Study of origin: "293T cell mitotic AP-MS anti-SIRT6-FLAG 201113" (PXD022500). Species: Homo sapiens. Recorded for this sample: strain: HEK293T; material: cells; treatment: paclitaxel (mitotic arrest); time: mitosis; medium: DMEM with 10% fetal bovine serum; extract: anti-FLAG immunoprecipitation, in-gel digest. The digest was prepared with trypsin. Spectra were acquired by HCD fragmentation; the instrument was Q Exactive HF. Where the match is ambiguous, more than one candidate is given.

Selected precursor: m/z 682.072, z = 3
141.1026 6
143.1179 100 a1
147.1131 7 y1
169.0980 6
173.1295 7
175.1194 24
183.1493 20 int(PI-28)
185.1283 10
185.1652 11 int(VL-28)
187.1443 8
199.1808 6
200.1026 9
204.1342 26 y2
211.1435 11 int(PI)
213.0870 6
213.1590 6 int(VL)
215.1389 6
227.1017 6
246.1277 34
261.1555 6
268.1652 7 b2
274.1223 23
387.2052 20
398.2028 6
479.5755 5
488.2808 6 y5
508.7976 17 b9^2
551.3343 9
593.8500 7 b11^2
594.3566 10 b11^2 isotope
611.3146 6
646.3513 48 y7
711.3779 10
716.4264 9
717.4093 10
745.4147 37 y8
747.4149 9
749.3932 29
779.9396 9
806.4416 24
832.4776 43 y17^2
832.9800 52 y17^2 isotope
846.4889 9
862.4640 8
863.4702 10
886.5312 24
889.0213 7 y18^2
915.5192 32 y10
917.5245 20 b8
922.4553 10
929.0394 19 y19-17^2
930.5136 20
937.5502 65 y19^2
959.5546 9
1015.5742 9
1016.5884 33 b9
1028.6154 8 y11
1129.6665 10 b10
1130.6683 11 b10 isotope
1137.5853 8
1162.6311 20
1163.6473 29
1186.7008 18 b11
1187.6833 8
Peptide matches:
1) [+57.0215]-LPIPRPGEVLGLVGTNGIGK	0.80
Neutral mass: 2043.194 Da